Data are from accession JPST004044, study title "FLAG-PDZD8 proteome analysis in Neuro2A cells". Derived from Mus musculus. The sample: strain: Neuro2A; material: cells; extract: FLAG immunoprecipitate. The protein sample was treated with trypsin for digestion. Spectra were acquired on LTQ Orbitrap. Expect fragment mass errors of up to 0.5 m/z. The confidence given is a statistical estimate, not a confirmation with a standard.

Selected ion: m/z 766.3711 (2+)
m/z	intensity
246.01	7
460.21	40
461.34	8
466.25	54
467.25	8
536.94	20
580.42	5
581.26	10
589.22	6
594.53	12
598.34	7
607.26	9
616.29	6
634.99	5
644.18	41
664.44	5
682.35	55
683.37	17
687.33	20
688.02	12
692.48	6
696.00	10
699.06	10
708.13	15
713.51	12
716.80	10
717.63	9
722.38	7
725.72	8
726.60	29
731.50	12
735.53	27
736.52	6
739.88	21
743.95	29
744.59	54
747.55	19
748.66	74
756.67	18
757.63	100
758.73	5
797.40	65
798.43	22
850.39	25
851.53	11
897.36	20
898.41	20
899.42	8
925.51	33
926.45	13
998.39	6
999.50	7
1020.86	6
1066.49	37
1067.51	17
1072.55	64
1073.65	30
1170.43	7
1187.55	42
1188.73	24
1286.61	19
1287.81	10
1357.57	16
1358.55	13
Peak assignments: 466.25 (y(3)), 581.26 (y(4)), 682.35 (y(5)), 797.40 (y(6)), 925.51 (y(7)), 1072.55 (y(8)), 536.94 (y(8)^2), 1187.55 (y(9)), 594.53 (y(9)^2), 1286.61 (y(10)), 644.18 (y(10)^2), 687.33 (y(11)^2), 246.01 (b(2)), 460.21 (b(4)), 607.26 (b(5)), 850.39 (b(7)), 1066.49 (b(9)), 1357.57 (b(11)), 664.44 (y(5)-18), 1170.43 (y(9)-17), 634.99 (y(10)-18^2), 589.22 (b(5)-18), 757.63 (prec-18^2), 461.34 (b(4) M+1), 467.25 (y(3) M+1), 683.37 (y(5) M+1), 798.43 (y(6) M+1), 851.53 (b(7) M+1), 926.45 (y(7) M+1), 1067.51 (b(9) M+1), 1073.65 (y(8) M+1), 1188.73 (y(9) M+1), 1358.55 (b(11) M+1)
Sequence: [Carbamidomethyl]-TSVDFKDTDYKR, 0.85
Modified residues: carbamidomethylation on the N-terminus
Formula: C66H102N18O24
Monoisotopic mass: 1530.7314 Da
Precursor error: -2.5 ppm
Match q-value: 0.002
Taxon: Mus musculus
Observed mass: 1530.728 Da
Order taken from the database: Y10-K11